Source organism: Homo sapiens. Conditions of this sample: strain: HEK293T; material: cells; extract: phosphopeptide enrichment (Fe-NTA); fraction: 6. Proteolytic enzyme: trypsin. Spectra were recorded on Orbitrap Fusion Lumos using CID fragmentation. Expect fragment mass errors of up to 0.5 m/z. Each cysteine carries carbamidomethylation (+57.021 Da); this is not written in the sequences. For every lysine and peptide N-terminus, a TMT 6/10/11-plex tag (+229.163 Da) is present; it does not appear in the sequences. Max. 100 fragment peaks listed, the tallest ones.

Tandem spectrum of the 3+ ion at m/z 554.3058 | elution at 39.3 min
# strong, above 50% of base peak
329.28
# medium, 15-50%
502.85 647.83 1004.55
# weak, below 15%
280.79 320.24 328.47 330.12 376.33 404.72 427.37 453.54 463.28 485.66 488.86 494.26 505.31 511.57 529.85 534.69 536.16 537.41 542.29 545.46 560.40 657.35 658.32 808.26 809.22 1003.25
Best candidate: SNS[Phospho]PLPVPPSK, 0.80; S[Phospho]NSPLPVPPSK, 0.20
Protein match: Serine/arginine-rich splicing factor 6 (SRSF6, Q13247) | Species: Homo sapiens | Observed mass: 1659.896 Da
Fragment ions for the leading candidate: 280.79 is y3++, 329.28 is y4++, 376.33 is y1+, 427.37 is y6++, 463.28 is y2+, 502.85 is b7++, 560.40 is y3+, 657.35 is y4+, 658.32 is y4+ isotope, 808.26 is b5+, 809.22 is b5+ isotope, 1004.55 is b7+